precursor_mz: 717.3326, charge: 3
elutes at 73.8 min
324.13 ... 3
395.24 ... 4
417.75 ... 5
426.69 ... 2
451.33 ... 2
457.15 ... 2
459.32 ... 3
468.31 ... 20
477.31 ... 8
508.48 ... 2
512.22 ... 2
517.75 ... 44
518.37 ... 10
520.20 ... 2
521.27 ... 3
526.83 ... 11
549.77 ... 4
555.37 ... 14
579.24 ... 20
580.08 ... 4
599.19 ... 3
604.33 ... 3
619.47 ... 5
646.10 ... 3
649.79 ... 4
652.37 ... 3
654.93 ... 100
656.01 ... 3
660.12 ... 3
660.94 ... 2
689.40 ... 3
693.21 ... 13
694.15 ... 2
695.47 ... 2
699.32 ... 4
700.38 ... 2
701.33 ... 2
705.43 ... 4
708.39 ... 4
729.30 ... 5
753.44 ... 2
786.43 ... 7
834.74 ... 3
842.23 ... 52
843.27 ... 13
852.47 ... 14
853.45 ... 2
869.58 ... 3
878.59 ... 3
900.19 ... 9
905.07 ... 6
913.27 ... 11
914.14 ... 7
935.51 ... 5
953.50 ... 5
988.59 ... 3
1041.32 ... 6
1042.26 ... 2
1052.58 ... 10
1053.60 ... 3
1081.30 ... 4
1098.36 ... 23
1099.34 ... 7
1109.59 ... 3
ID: [+304.2071]-SPYTVTVGQAC[+45.9877]NPSAC[+45.9877]R
P(correct): 0.99
Mods: a TMTpro tag on the N-terminus, methylthio (MMTS) blocking on C11 and methylthio (MMTS) blocking on C16
Elemental formula: C82[13C]7H145N23[15N]2O28S4
Calculated mass: 2148.9749 Da
Bond coverage: 12 of 16
Protein match: Filamin-A (FLNA, P21333)
Protein positions: 468-484
Organism: Homo sapiens
Residues the ladder does not order: S1-Y3, P13-S14, C16-R17
Explained peaks:
324.13	y2+
395.24	y3+
457.15	y8++
477.31	b6++
521.27	y9++
526.83	b7++
549.77	y10++
555.37	b8++
579.24	y5+
580.08	y5+ isotope
599.19	y11++
649.79	y12++
652.37	b3+
654.93	b10++
693.21	y6+
694.15	y6+ isotope
699.32	y13++
729.30	b11++
753.44	b4+
842.23	y7+
843.27	y7+ isotope
852.47	b5+
853.45	b5+ isotope
913.27	y8+
914.14	y8+ isotope
935.51	b6-H2O+
953.50	b6+
1041.32	y9+
1042.26	y9+ isotope
1052.58	b7+
1053.60	b7+ isotope
1098.36	y10+
1099.34	y10+ isotope
1109.59	b8+

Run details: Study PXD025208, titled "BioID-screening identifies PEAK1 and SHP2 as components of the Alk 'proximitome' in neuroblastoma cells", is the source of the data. Sample organism: Homo sapiens. Conditions of this sample: strain: neuroblastoma cell line expressing inducible ALK-BirA*; material: cells; extract: streptavidin pull-down of biotinylated proteins. Peptides were generated by digestion with trypsin. The measurements used Orbitrap Fusion Lumos as the mass spectrometer and CID for fragmentation. The fragment scans are low resolution (about ±0.5 m/z).